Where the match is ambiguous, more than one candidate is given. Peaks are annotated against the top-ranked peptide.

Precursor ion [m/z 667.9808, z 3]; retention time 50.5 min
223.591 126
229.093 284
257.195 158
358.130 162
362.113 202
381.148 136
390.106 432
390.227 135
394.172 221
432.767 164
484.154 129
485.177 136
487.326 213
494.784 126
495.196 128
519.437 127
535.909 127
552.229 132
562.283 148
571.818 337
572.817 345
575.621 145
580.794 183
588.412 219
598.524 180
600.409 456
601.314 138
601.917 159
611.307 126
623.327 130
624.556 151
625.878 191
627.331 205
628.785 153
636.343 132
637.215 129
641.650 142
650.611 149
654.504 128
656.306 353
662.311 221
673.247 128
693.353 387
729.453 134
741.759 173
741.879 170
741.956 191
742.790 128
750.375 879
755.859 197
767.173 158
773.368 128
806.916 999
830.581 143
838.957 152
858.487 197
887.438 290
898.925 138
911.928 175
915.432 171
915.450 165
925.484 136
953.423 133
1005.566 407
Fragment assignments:
- y5, 487.326
- y6 +L, 600.409
- y7 +E, 729.453
- y8 +E, 858.487
- y9 +F, 1005.566
- y10++ +H, 571.818
- y11++ +E, 636.343
- y12++ +N, 693.353
- y13++ +N, 750.375
- y14++ +L, 806.916
- y16++ +GC(cam), 915.450
- b4, 390.106
- y11-H2O++, 627.331
- y13-NH3++, 741.879
- b5-H2O, 485.177
- a4, 362.113
- precursor-NH3+++, 662.311
- internal-NN, 229.093
- internal-NNEH, 495.196
Peptide candidates: {"GDGC(cam)LNNEHFEELGGILK": "very high"}
Modified residues: carbamidomethylation on C4
Elemental formula: C85H132N24O30S
Bond coverage: 11 of 17
Source protein: Importin-5 (IPO5, O00410)
Position in protein: 781-798
Measured neutral mass: 2000.921 Da
Cleavage: one end was not made by the enzyme
Order not fixed by the main ion series: G1-D2, G3-C4, G14-K18

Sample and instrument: This one is from Homo sapiens. Sample details: strain: FreeStyle 293-F; material: cells; treatment: glucagon (1-29); dose: 1 µM; time: 10 min. enzyme=trypsin.